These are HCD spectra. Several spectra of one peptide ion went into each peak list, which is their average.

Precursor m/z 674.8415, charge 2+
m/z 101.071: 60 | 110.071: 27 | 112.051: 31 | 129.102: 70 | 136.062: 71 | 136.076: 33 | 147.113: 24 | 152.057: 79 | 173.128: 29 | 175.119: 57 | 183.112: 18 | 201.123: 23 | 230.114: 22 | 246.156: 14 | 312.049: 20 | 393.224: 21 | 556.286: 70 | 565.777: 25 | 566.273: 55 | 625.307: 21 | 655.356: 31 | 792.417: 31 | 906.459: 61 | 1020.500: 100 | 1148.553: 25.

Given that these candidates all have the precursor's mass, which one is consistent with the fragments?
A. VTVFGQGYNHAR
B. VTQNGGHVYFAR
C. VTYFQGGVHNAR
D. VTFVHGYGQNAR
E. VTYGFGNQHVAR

B: VTQNGGHVYFAR.

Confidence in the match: 0.99
Explained peaks:
101.07: immonium Q
110.07: immonium H
136.08: immonium Y
173.13: a2+
175.12: y1+
183.11: b2-H2O+
201.12: b2+
230.11: internal-TQ
246.16: y2+
393.22: y3+
556.29: y4+
566.27: y10-NH3++
625.31: y11++
655.36: y5+
792.42: y6+
906.46: y8+
1020.50: y9+
1148.55: y10+